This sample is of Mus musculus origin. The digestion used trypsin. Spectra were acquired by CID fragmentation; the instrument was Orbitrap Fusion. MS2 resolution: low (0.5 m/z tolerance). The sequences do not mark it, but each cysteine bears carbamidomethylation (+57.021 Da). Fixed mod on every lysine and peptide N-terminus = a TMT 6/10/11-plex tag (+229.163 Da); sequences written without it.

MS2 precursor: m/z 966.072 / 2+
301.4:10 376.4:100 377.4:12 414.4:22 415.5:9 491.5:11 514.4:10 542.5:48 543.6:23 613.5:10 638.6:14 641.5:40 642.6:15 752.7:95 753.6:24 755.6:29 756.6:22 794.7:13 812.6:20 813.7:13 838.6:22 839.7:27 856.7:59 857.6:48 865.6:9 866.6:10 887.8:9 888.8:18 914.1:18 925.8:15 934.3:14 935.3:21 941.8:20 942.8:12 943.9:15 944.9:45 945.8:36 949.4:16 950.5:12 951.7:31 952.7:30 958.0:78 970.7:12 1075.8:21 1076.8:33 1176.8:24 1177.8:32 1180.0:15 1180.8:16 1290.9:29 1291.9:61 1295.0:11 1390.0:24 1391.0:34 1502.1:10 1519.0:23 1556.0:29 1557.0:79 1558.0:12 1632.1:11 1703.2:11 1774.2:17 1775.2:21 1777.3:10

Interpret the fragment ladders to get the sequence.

With m/z 966.072 and charge 2+, the precursor has a neutral mass of 1930.129 Da.

y ions: C-terminus first, starting mass water plus a proton (19.018):
y1 376.4: +357.4 = K(+229.16)
y2 491.5: +115.1 = D
y3 638.6: +147.1 = F
y4 752.7: +114.1 = N
y5 865.6: +112.9 = L/I
y7 1075.8: +210.2 = possibly L/I + P
y8 1176.8: +101.0 = T
y9 1290.9: +114.1 = N
y10 1390.0: +99.1 = V
Between the last y ion and the whole peptide (MH+): 541.1 = possibly R + R, after taking off the terminal +229.16

b-ion ladder, read starting at the N-terminus, from a single proton (1.007):
b1 301.4: +300.4 = A with the terminal +229.16
b2 414.4: +113.0 = L/I
b3 542.5: +128.1 = Q
b4 641.5: +99.0 = V
b5 755.6: +114.1 = N
b6 856.7: +101.1 = T
b 1180.0: +323.3 = possibly C(+57.02) + Y, or H + W
b 1556.0: +376.0 = residues left unassigned
How far from the last b ion to MH+ minus water? 357.1 = K(+229.16)

These singly charged ions give only part of the sequence: ALQVNT<gap 210.2>LNFDK. I and L are not distinguished.

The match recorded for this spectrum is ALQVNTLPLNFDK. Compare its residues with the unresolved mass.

210.2 = LP (calculated 210.137)
The peptide's calculated mass is 1930.129 Da.

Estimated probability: 0.99
Peak annotations:
376.4	y1
491.5	y2
638.6	y3
752.7	y4
865.6	y5
1075.8	y7
1176.8	y8
1290.9	y9
1390.0	y10
301.4	b1
414.4	b2
542.5	b3
641.5	b4
755.6	b5
856.7	b6
1180.0	b9
1556.0	b12
838.6	b6-18
839.7	b6-17
951.7	b7-18
514.4	a3
613.5	a4
941.8	a7
377.4	y1+i
543.6	b3+i
642.6	b4+i
753.6	y4+i